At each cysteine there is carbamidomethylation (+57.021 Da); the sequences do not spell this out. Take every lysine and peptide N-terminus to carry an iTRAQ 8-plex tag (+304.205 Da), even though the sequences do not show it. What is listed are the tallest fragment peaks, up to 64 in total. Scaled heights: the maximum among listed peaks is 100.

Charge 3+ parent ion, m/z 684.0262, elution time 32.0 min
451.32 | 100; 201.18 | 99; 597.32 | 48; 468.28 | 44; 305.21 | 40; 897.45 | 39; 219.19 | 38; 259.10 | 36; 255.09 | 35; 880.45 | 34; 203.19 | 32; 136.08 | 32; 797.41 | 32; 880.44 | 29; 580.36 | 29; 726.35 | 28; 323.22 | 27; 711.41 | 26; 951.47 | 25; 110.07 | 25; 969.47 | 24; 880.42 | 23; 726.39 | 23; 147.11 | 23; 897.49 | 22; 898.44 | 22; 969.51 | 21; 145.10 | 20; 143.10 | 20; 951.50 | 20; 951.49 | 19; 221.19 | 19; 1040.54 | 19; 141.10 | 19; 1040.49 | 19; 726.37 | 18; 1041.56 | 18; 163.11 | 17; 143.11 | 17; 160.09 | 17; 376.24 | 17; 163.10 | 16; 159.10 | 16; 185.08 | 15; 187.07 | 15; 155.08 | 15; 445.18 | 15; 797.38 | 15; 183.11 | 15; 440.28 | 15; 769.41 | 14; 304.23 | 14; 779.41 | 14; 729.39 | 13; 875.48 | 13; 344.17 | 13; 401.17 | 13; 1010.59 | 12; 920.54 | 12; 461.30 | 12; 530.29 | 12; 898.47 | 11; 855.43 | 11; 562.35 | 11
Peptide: YEEATAALGEMEK (high, 99%)
Modified residues: only the fixed ones
Monoisotopic mass: 2049.0550 Da
Mass error: +0.9 ppm
Intensity explained: 36%
Bonds covered: 11 of 12
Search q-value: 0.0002
Residues whose order the peaks leave open: G9-E10
Annotated peaks:
451.32 | 100 [y(1)+]; 201.18 | 99 [unassigned]; 597.32 | 48 [b(2)+]; 468.28 | 44 [b(1)+]; 305.21 | 40 [whole tag]; 897.45 | 39 [y(5)+]; 219.19 | 38 [unassigned]; 259.10 | 36 [unassigned]; 255.09 | 35 [unassigned]; 880.45 | 34 [unassigned]; 203.19 | 32 [unassigned]; 136.08 | 32 [imm(Y)]; 797.41 | 32 [b(4)+]; 880.44 | 29 [b(5)-H2O+]; 580.36 | 29 [y(2)+]; 726.35 | 28 [unassigned]; 323.22 | 27 [unassigned]; 711.41 | 26 [y(3)+]; 951.47 | 25 [b(6)-H2O+]; 110.07 | 25 [unassigned]; 969.47 | 24 [b(6)+]; 880.42 | 23 [unassigned]; 726.39 | 23 [unassigned]; 147.11 | 23 [unassigned]; 897.49 | 22 [unassigned]; 898.44 | 22 [b(5)+]; 969.51 | 21 [unassigned]; 145.10 | 20 [unassigned]; 143.10 | 20 [unassigned]; 951.50 | 20 [unassigned]; 951.49 | 19 [unassigned]; 221.19 | 19 [unassigned]; 1040.54 | 19 [b(7)+]; 141.10 | 19 [unassigned]; 1040.49 | 19 [unassigned]; 726.37 | 18 [b(3)+]; 1041.56 | 18 [unassigned]; 163.11 | 17 [unassigned]; 143.11 | 17 [unassigned]; 160.09 | 17 [unassigned]; 376.24 | 17 [unassigned]; 163.10 | 16 [unassigned]; 159.10 | 16 [unassigned]; 185.08 | 15 [unassigned]; 187.07 | 15 [unassigned]; 155.08 | 15 [unassigned]; 445.18 | 15 [unassigned]; 797.38 | 15 [unassigned]; 183.11 | 15 [unassigned]; 440.28 | 15 [a(1)+]; 769.41 | 14 [unassigned]; 304.23 | 14 [unassigned]; 779.41 | 14 [unassigned]; 729.39 | 13 [unassigned]; 875.48 | 13 [unassigned]; 344.17 | 13 [unassigned]; 401.17 | 13 [unassigned]; 1010.59 | 12 [unassigned]; 920.54 | 12 [unassigned]; 461.30 | 12 [unassigned]; 530.29 | 12 [unassigned]; 898.47 | 11 [unassigned]; 855.43 | 11 [unassigned]; 562.35 | 11 [y(2)-H2O+]

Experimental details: organism=Arachis hypogaea. Digest: trypsin. Instrument for these spectra: TripleTOF 5600.